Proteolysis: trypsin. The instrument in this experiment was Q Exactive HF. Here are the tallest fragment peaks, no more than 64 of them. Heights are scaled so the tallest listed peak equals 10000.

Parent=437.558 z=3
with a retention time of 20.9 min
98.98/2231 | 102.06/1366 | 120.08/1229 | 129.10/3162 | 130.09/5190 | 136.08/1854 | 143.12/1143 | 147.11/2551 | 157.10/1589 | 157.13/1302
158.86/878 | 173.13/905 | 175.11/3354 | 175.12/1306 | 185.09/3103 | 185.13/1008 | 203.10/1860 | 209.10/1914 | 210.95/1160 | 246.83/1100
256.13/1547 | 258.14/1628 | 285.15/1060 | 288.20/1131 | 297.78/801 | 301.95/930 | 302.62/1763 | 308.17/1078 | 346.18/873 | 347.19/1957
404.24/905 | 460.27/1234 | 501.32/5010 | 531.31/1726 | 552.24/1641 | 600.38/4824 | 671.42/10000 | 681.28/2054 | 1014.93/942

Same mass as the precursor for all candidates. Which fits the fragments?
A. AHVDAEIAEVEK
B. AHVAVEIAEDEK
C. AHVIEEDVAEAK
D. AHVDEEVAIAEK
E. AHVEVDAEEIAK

The answer is AHVDEEVAIAEK, option D. Looking at matched b and y ions, we get 3 for A, 3 for B, 4 for C, 8 for D and 4 for E.

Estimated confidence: almost certain
Fragment annotation:
ion	m/z
Imm-E	102.06
y1-H2O	129.10
y1-NH3	130.09
y1	147.11
b2	209.10
y2-H2O	258.14
b3	308.17
y3	347.19
y4	460.27
y5	531.31
b5	552.24
b6	681.28